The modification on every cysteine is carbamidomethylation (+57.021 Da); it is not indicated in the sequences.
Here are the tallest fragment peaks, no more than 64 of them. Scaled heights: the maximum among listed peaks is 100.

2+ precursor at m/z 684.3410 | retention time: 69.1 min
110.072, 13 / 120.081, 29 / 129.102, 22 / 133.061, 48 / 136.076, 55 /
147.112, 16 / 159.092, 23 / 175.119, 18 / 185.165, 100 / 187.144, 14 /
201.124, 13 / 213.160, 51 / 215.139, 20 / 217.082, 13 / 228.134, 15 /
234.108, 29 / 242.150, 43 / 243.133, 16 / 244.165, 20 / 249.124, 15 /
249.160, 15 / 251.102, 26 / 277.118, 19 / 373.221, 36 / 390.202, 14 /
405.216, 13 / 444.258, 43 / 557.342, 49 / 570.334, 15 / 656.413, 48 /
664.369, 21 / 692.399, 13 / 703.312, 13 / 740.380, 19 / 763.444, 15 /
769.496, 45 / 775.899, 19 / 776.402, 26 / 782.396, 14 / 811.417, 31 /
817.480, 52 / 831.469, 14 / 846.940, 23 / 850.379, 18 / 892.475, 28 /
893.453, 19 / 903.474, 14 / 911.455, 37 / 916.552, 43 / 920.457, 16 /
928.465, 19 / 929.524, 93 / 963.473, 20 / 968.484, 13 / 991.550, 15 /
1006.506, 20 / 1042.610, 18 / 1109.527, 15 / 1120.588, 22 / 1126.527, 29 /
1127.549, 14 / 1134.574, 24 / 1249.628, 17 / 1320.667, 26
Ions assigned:
110.072	immonium H
120.081	immonium F
133.061	y1+
136.076	immonium Y
217.082	y2-NH3+
234.108	y2+
242.150	b3+
405.216	b4+
703.312	y6+
850.379	y7+
963.473	y8+
1006.506	b9+
1126.527	y9+
1134.574	b10+
Call: GAIYIFHGFQTN (0.99)
PTMs: none | Chemical formula: C65H90N16O17 | Calculated mass: 1366.6670 Da | Precursor mass error: +0.3 ppm | Intensity explained: 22% | Backbone bonds with an ion: 7 of 11 | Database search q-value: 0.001 | Protein match: Integrin alpha-11 (Itga11, P61622) | Location: 572-583 | Protein's organism: Mus musculus | Precursor neutral mass: 1366.667 Da | Specificity: one end was not made by the enzyme | Order taken from the database: G1-I3, H7-F9

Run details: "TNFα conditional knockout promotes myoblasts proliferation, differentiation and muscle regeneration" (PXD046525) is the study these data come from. The analysed material came from Mus musculus. Recorded for this sample: material: primary myoblasts; genotype: floxed control (Tnf flox); time: 2 days differentiation; extract: nuclear protein fraction. Protease used: trypsin. Fragmentation: HCD; instrument: Orbitrap Exploris 480.